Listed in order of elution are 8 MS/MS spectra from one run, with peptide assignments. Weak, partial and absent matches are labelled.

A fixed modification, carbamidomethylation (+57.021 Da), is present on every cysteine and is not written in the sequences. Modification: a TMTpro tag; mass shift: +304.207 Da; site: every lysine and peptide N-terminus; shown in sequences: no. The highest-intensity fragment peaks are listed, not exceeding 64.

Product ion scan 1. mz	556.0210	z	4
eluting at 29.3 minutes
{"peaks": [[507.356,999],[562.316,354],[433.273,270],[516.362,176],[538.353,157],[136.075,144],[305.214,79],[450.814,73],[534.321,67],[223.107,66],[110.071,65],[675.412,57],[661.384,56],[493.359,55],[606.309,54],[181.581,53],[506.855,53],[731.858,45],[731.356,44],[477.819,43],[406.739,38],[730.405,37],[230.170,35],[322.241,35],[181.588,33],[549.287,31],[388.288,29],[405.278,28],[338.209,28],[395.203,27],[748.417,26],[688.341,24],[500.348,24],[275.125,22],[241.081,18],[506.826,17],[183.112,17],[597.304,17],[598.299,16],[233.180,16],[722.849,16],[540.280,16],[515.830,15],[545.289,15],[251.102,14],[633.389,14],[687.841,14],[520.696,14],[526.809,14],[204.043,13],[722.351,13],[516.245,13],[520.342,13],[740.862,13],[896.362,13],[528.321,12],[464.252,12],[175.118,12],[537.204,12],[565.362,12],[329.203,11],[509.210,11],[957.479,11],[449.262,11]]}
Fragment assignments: y2 538.353; y3 675.412; y3++ 338.209; y4++ 406.739; y5++ 464.252; b1 433.273; b2 562.316; b3 661.384; b4 748.417; y2-H2O 520.342; y3-H2O++ 329.203; y7-H3PO4++ 549.287; y8-H3PO4++ 606.309; y9-H3PO4++ 687.841; y10-H3PO4++ 731.356; b2-NH3 545.289; b4-H2O 730.405; a1 405.278; a2 534.321; a3 633.389; internal SY-CO 223.107; internal SY 251.102; internal HH 275.125; imm. H 110.071; imm. Y 136.075; intact tag 305.214; y9-H3PO4++ iso1 688.341; y10-H3PO4++ iso1 731.858
Candidate: QEVSYNS[Phospho]TDHHSK with an M+1 precursor (0.75); QEVSYNST[Phospho]DHHSK with an M+1 precursor (0.20)
The doubt is over which residue is modified.

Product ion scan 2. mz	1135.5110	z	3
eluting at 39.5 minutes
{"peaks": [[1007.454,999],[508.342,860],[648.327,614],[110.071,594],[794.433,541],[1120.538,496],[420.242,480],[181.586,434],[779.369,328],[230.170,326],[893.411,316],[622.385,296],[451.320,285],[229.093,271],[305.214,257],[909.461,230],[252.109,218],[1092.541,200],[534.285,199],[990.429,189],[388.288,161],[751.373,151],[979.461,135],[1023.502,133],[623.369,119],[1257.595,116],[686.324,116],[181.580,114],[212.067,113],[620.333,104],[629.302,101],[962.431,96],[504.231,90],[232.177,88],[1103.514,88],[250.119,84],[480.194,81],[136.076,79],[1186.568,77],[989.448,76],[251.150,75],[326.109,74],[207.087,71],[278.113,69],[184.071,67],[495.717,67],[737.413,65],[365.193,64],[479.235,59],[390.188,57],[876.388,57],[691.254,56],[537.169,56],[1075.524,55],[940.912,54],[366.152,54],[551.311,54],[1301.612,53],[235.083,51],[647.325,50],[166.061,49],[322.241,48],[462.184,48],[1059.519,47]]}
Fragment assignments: y1 451.320; y2 508.342; y3 622.385; y4 737.413; y5 794.433; y6 909.461; y7 1023.502; y8 1186.568; b1 420.242; b2 534.285; b3 648.327; b4 779.369; b5 893.411; b6 1007.454; b7 1120.538; b8 1257.595; b8++ 629.302; b9++ 686.324; b5-NH3 876.388; b6-H2O 989.448; b6-NH3 990.429; b7-NH3 1103.514; b14-H2O++ 962.431; a3 620.333; a4 751.373; a6 979.461; a7 1092.541; internal NN 229.093; internal NY-CO 250.119; internal IH 251.150; internal HN 252.109; internal NY 278.113; internal NIH 365.193; internal HNN 366.152; internal NNIH 479.235; internal HNNN 480.194; imm. H 110.071; imm. Y 136.076; intact tag 305.214
Candidate: DNNMNNIHNNNNNNYNYNN[Deamidated]GDNGK (0.99)

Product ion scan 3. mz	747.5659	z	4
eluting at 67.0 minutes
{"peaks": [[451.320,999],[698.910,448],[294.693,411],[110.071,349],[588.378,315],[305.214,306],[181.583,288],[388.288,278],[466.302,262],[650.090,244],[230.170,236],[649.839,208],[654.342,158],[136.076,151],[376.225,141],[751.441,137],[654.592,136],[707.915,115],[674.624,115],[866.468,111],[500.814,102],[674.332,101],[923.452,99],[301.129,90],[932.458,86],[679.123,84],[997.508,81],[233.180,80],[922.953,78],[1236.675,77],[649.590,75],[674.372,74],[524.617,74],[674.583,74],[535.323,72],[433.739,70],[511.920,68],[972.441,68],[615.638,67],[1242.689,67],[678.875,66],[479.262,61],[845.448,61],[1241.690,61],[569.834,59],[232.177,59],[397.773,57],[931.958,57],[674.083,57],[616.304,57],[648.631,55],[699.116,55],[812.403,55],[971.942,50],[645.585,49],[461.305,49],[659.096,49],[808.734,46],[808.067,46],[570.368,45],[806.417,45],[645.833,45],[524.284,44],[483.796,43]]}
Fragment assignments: y1 451.320; y2 588.378; y2++ 294.693; y3 751.441; y3++ 376.225; y4 866.468; y4++ 433.739; y5 997.508; b2++ 397.773; b3++ 466.302; y2-H2O 570.368; b4-H3PO4++ 500.814; imm. H 110.071; imm. Y 136.076; intact tag 305.214
Candidate: GKHS[Phospho]S[Phospho]S[Phospho]NNS[Phospho]YMDYHK (0.50); GKHS[Phospho]S[Phospho]S[Phospho]NNSY[Phospho]MDYHK (0.15); GKHS[Phospho]SS[Phospho]NNS[Phospho]Y[Phospho]MDYHK (0.15); GKHS[Phospho]S[Phospho]SNNS[Phospho]Y[Phospho]MDYHK (0.15)
The doubt is over which residue is modified.

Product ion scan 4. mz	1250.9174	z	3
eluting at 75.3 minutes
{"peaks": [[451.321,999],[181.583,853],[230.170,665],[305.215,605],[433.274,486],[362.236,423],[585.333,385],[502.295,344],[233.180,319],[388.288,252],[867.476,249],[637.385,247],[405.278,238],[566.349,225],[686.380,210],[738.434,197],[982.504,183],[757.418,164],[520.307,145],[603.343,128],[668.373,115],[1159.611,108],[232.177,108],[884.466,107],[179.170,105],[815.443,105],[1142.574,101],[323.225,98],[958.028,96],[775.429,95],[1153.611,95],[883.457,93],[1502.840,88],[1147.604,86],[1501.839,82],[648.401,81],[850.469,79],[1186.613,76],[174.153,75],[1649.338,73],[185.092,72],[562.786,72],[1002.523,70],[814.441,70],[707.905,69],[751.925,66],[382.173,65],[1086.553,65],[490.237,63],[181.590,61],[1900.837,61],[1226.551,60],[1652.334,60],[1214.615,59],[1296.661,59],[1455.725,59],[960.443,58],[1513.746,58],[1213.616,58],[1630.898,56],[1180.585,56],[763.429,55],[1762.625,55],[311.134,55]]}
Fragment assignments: y1 451.321; y2 566.349; y3 637.385; y4 738.434; y5 867.476; y6 982.504; y7++ 707.905; y8 1501.839; b1 362.236; b2 433.274; b3 520.307; b3-H2O 502.295; b4-H3PO4 603.343; b6-H3PO4 775.429; a2 405.278; internal QSK 648.401; internal QSKD 763.429; intact tag 305.215; y8 iso1 1502.840
Candidate: GAST[Phospho]TAGS[Phospho]T[Phospho]TGATTGANAVQSKDETADK (0.10); GAST[Phospho]TAGS[Phospho]TT[Phospho]GATTGANAVQSKDETADK (0.10); GASTT[Phospho]AGS[Phospho]T[Phospho]TGATTGANAVQSKDETADK (0.05); GASTTAGS[Phospho]T[Phospho]T[Phospho]GATTGANAVQSKDETADK (0.05)
The doubt is over which residue is modified.

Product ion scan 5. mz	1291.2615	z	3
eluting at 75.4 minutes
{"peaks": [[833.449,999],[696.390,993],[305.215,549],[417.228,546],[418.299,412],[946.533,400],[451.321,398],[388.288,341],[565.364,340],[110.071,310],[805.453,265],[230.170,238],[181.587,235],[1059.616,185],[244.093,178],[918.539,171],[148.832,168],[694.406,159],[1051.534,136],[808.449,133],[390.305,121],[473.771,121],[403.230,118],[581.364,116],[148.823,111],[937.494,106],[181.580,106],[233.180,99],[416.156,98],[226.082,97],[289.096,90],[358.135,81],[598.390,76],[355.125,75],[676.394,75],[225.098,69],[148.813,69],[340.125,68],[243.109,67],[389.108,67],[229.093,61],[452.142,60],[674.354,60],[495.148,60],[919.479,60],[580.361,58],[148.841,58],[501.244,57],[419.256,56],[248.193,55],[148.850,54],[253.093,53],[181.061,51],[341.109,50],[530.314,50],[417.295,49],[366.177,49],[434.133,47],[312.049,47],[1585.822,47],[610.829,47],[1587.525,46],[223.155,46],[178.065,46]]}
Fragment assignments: y1 451.321; y2 565.364; y3 694.406; y4 808.449; y5 937.494; y6 1051.534; b1 418.299; b2 581.364; b3 696.390; b4 833.449; b4++ 417.228; b5 946.533; b5++ 473.771; b6 1059.616; b6++ 530.314; b8++ 674.354; y3-H2O 676.394; y5-H2O 919.479; a1 390.305; a4 805.453; a5 918.539; internal DH-CO 225.098; internal NE-H2O 226.082; internal NN 229.093; internal NQ 243.109; internal NE 244.093; internal DH 253.093; internal CQ 289.096; internal NEN-H2O 340.125; internal NEN 358.135; internal DHI 366.177; internal YDH 416.156; imm. H 110.071; intact tag 305.215
Candidate: IYDHIICQSEGDNNQNENENQNENENK with an M+1 precursor (0.65); IYDHIICQSEGDN[Deamidated]NQNENENQNENENK (0.05); IYDHIICQSEGDNNQN[Deamidated]ENENQNENENK (0.05); IYDHIICQSEGDNN[Deamidated]QNENENQNENENK (0.05)
A deamidated peptide is hard to tell from a heavier isotope of the unmodified one.

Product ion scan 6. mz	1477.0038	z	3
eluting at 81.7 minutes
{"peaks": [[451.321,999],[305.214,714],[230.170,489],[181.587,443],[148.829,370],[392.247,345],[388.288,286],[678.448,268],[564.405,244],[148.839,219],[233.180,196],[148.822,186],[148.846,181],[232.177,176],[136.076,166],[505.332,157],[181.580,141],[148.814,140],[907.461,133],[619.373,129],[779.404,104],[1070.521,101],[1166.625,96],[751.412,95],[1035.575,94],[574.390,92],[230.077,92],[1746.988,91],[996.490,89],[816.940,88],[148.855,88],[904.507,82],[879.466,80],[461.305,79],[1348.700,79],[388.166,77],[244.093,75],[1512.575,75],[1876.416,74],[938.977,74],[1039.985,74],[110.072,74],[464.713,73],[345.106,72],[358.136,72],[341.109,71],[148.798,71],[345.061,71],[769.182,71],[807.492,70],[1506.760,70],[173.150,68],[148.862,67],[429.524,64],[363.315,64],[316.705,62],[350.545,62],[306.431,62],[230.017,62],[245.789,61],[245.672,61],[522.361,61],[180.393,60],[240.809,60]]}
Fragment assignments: y1 451.321; y2 564.405; y3 678.448; y4 807.492; y6 1035.575; y7 1166.625; b1 392.247; b2 505.332; b3 619.373; b4 779.404; b5 907.461; b6 1070.521; y5-NH3 904.507; a4 751.412; a5 879.466; internal DND 345.106; internal QDN 358.136; internal LNC 388.166; imm. Y 136.076; intact tag 305.214
Candidate: SLNCQYKEEDDEYQDNDYNDDMNNENIK with an M+1 precursor (0.75); SLNCQYKEEDDEYQDN[Deamidated]DYNDDMNNENIK (0.05); SLNCQYKEEDDEYQDNDYN[Deamidated]DDMNNENIK (0.05)
A deamidated peptide is hard to tell from a heavier isotope of the unmodified one.

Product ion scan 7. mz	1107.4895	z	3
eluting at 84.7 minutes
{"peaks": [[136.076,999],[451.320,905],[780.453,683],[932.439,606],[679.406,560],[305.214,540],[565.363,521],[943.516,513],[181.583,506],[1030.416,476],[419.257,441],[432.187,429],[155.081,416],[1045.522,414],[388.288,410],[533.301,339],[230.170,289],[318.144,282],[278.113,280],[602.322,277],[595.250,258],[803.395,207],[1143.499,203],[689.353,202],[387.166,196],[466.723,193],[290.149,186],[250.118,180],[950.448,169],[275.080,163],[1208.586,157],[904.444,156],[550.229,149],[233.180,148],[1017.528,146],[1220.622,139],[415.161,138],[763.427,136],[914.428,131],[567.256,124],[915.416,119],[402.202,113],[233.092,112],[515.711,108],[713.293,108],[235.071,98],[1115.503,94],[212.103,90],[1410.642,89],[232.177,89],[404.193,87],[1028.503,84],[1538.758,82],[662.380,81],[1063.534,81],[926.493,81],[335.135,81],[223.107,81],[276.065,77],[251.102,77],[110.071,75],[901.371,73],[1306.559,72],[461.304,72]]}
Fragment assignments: y1 451.320; y2 565.363; y3 679.406; y4 780.453; y5 943.516; y7 1220.622; b1 419.257; b2 533.301; b5 901.371; b6 1030.416; b7 1143.499; b8 1306.559; y3-NH3 662.380; y4-NH3 763.427; y5-NH3 926.493; b3-H3PO4 602.322; b4-H3PO4 689.353; b5-H3PO4 803.395; b6-H3PO4 932.439; b7-H3PO4 1045.522; b8-H3PO4 1208.586; b10-H3PO4 1410.642; a7 1115.503; internal PG 155.081; internal NP 212.103; internal YS-CO 223.107; internal YS-H2O 233.092; internal YN-CO 250.118; internal YS 251.102; internal CN 275.080; internal DC 276.065; internal YN 278.113; internal PGY 318.144; internal GYN 335.135; internal NPGY 432.187; internal PGYNY 595.250; imm. Y 136.076; intact tag 305.214
Candidate: NNS[Phospho]SNEIYSDCNPGYNYYTNNK with an M+1 precursor (0.80); NNSS[Phospho]NEIYSDCNPGYNYYTNNK with an M+1 precursor (0.20)
The doubt is over which residue is modified.

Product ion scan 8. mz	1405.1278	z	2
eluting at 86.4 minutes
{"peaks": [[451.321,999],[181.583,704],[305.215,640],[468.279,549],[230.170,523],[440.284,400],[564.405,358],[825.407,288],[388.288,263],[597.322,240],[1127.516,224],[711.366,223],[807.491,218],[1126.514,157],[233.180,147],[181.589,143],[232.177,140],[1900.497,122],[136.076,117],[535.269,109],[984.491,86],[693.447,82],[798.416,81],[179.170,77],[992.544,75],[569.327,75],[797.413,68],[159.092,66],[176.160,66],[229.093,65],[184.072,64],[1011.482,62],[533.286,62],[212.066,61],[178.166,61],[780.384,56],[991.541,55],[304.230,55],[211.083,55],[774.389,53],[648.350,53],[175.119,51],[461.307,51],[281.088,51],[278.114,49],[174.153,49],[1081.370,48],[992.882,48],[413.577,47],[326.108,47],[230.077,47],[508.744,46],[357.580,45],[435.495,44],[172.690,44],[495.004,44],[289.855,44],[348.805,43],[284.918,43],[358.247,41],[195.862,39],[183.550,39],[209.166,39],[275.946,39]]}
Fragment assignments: y1 451.321; y2 564.405; y3 693.447; y4 807.491; b1 468.279; b2 597.322; b3 711.366; b4 825.407; b5 1011.482; b6 1126.514; y6-H3PO4 991.541; a1 440.284; a2 569.327; a4 797.413; internal NN 229.093; internal DN 230.077; internal NY 278.114; imm. Y 136.076; imm. W 159.092; intact tag 305.215; a4 iso1 798.416; y6-H3PO4 iso1 992.544; b6 iso1 1127.516
Candidate: YENNWDSNNYNS[Phospho]DNEIK with an M+2 precursor (0.75); YENNWDS[Phospho]NNYNSDNEIK with an M+2 precursor (0.20)
The doubt is over which residue is modified.

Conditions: Source organism: Plasmodium falciparum 3D7. Recorded for this sample: strain: 3D7; material: schizonts; treatment: compound 2 for 2 h then washout for 15 min; extract: phosphopeptides (SMOAC TiO2 and Fe-NTA), high pH reversed-phase fraction; tmt mix: PKG-GFP control, pkg T695A and pkg T695E lines (rapamycin treated), 3 biological x 2 technical replicates; fraction: 4. Digestion enzyme: trypsin. The instrument was Orbitrap Eclipse, and the fragmentation method was HCD.